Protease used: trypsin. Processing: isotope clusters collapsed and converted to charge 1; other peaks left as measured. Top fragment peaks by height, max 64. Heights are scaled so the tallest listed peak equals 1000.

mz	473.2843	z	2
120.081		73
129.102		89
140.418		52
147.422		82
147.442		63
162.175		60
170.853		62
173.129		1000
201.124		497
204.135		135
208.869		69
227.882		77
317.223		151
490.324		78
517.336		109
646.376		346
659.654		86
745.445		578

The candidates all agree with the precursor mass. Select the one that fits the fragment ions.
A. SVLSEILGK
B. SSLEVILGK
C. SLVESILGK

C, which is SLVESILGK. Matching b and y ions: 3 for A, 2 for B and 6 for C.

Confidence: 0.99
Marked peaks: y2 at 204.135, y3 at 317.223, y5 at 517.336, y6 at 646.376, y7 at 745.445, b2 at 201.124, y1-H2O at 129.102, a2 at 173.129